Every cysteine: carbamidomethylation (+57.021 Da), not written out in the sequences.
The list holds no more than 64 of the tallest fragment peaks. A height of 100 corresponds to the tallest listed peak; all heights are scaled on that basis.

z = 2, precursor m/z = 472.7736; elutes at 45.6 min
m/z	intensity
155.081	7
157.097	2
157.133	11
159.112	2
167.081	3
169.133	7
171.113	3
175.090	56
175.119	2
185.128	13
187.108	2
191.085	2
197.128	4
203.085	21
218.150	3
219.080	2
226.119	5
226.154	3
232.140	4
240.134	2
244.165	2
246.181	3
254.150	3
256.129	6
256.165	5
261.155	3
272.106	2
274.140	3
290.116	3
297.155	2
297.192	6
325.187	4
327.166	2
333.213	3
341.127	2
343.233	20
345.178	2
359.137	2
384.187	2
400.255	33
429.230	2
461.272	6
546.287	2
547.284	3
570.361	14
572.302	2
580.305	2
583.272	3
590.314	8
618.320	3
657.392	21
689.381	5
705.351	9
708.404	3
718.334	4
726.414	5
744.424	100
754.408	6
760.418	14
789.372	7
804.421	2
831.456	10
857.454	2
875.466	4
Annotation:
246.181 → y2
333.213 → y3
461.272 → y5
590.314 → y6
689.381 → y7
760.418 → y8
831.456 → y9
185.128 → b2
256.165 → b3
572.302 → y6-H2O
157.133 → a2
Sequence: IAAVEGASVK - near certain, 99%
Chemical formula: C41H73N11O14; Error: -1.3 ppm; Share of listed intensity explained: 16%; Bonds covered: 7 of 9; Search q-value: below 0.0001; Observed mass: 943.533 Da; Order taken from the database: G6-A7, V9-K10
Apparently also in the isolation window: AMSSVAGPVK (2+, m/z 473.75): b2 203.085, b3 290.116, y3 343.233, y4 400.255, y6 570.361, y7 657.392, y8 744.424, y9 875.466

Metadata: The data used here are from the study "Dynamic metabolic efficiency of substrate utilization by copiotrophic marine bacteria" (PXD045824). The study's record names Alteromonas macleodii and Ruegeria pomeroyi DSS-3. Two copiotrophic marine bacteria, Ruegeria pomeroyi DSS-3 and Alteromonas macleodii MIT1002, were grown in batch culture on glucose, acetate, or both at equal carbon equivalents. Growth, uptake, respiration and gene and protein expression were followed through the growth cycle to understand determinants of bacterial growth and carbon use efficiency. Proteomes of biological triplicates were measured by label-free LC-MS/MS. Experimental condition: strain: DSS-3; material: cells; medium: acetate. Enzyme used for proteolysis: trypsin. Data were collected on Orbitrap Fusion.